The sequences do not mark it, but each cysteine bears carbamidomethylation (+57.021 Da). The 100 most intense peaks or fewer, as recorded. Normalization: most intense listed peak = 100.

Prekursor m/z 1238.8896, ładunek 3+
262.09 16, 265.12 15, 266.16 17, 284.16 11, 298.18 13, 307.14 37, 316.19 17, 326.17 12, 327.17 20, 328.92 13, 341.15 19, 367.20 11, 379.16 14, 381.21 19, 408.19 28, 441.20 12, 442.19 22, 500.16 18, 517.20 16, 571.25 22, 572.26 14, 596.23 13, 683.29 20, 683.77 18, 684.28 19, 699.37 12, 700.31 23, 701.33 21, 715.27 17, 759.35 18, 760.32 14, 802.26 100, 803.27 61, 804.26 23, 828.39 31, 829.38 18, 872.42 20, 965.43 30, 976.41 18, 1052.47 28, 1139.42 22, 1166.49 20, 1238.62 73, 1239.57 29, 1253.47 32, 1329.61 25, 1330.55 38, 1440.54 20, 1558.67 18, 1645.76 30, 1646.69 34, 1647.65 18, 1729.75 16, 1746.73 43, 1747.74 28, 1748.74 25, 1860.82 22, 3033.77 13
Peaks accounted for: y2 307.14, y3 408.19, y4 571.25, y5 700.31, y6 828.39, y7 965.43, y8 1052.47, y10 1329.61, y12 1558.67, y13 1645.76, b3 327.17, b4 442.19, b10 1139.42, b11 1253.47, y14-NH3 1729.75, int(PQN(+0.98)) 341.15, int(TYN) 379.16
Proposed sequence: TPQN(+0.98)SADCTYNLSSTLTLTSTQYNSHKEYTCK, very low; or TPQNSADCTYNLSSTLTLTSTQYN(+0.98)SHKEYTCK, very low; or TPQNSADCTYNLSSTLTLTSTQ(+0.98)YNSHKEYTCK, very low; or TPQNSADCTYN(+0.98)LSSTLTLTSTQYNSHKEYTCK, very low
The doubt is over which residue is modified.
Measured neutral mass: 3713.647 Da

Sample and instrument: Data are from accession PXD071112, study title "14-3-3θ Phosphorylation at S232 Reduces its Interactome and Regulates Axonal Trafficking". The analysed material came from Mus musculus. Sample conditions: material: cerebral cortex; genotype: Cre control; sex: female; time: 3 months of age; extract: anti-14-3-3θ immunoprecipitation. The enzyme used for digestion was trypsin. MS instrument: LTQ Orbitrap Velos | fragmentation: HCD.